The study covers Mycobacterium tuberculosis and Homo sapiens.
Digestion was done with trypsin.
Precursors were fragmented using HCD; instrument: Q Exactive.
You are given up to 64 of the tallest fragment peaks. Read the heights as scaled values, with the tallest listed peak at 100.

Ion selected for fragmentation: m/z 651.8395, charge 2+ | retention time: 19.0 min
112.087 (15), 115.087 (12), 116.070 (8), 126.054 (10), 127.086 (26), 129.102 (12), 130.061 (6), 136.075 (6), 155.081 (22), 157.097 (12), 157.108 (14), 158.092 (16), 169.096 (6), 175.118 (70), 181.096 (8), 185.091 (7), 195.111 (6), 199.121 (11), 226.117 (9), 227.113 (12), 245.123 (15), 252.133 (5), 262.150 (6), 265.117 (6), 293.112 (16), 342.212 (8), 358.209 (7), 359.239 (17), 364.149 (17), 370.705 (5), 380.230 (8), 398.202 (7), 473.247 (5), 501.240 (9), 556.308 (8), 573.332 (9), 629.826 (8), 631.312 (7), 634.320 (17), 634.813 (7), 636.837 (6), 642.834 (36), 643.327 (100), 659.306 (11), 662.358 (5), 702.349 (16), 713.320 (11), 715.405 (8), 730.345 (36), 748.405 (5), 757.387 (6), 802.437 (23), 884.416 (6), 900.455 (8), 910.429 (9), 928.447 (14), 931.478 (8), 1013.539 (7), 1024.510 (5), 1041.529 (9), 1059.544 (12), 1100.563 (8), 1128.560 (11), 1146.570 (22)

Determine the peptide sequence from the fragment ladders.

The precursor has m/z 651.8395 and charge 2+, which gives a neutral mass of 1301.664 Da.

y-ion series, C-terminus onward, starting at 19.018 (water plus a proton):
y1 175.118: +156.100 = R
y2 262.150: +87.032 = S
y ion 573.332: +311.182 = an unread stretch
y ion 715.405: +142.073 = a gap consistent with A + A
y ion 802.437: +87.032 = S
y ion 931.478: +129.041 = E
y ion 1059.544: +128.066 = Q
y ion 1146.570: +87.026 = S
Delta (MH+ - last y): 156.10 = R

b series, N-terminal residue first, counted from a proton (1.007):
b ion 501.240: +500.233 = an unread stretch
b ion 659.306: +158.066 = a mass that would fit A + S, or G + T
b ion 730.345: +71.039 = A
b ion 928.447: +198.102 = a mass that would fit P + T
b ion 1041.529: +113.082 = L/I
b ion 1128.560: +87.031 = S
Delta mass, final b ion to full peptide (MH+ minus water): 156.10 = R

The complement of y 715.405 lies 71.03 from b 659.306: A

Putting the steps together: RSQESAA[198.102]LSR. This is not a full sequence. Read L as L or I.

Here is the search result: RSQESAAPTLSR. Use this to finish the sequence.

PT accounts for the 198.102 gap (calc. 198.100).
Its calculated mass is 1301.669 Da, and the precursor gives 1301.664.

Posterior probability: 99%
Fragment ions:
- immonium R-NH3, 112.087
- y1-H2O, 157.108
- y1-NH3, 158.092
- int AP, 169.096
- y1, 175.118
- b2-NH3, 227.113
- y2-NH3, 245.123
- y2, 262.150
- y7^2, 358.209
- a4, 473.247
- b4, 501.240
- y5-NH3, 556.308
- y5, 573.332
- a6, 631.312
- precursor-H2O^2, 642.834
- precursor-NH3^2, 643.327
- b6, 659.306
- a7, 702.349
- b7-NH3, 713.320
- y7, 715.405
- b7, 730.345
- y8, 802.437
- a9, 900.455
- b9-H2O, 910.429
- b9, 928.447
- y9, 931.478
- a10, 1013.539
- b10-NH3, 1024.510
- b10, 1041.529
- y10, 1059.544
- a11, 1100.563
- b11, 1128.560
- y11, 1146.570